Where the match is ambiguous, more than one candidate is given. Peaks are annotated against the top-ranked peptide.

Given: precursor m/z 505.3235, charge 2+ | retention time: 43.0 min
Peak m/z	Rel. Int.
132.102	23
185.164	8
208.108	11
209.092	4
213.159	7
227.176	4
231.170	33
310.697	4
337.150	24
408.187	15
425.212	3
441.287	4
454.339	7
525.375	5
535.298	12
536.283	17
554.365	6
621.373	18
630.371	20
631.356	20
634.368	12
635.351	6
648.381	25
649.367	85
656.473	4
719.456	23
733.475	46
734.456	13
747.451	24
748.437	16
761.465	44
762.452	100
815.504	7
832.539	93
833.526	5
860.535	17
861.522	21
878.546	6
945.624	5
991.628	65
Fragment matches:
132.10 y1 +L
231.17 y2 +V
656.47 y6
441.29 y8²⁺ +PQ
425.21 b4
878.55 b8
213.16 y2-H2O
208.11 b2-H2O
209.09 b2-NH3
337.15 b3-NH3
408.19 b4-NH3
535.30 b5-H2O
536.28 b5-NH3
648.38 b6-H2O
649.37 b6-NH3
761.47 b7-H2O
762.45 b7-NH3
860.54 b8-H2O
861.52 b8-NH3
227.18 int. II
454.34 int. KIIV
Shortlist:
#1 QPQAKIIVL [near certain]
Chemical formula: C47H84N12O12; Calculated mass: 1008.6332 Da; Error: -0.7 ppm; Intensity explained: 54%; Bonds covered: 5 of 8; From protein: Platelet-activating factor acetylhydrolase IB subunit alpha2 (PAFAH1B2, P68402); Organism: Homo sapiens; Observed mass: 1008.632 Da; Order not shown by the fragments: P2-Q3, K5-I7

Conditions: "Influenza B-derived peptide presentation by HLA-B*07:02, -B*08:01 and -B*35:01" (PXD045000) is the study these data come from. Sample organism: Homo sapiens. The sample: strain: C1R.B*07:02; material: B-lymphoblastoid cells; genotype: transfected with HLA-B*07:02; treatment: uninfected; extract: HLA class I peptides immunopurified with W6/32 antibody; fraction: pool 1. Undigested sample; no protease applied. Which instrument? Q Exactive.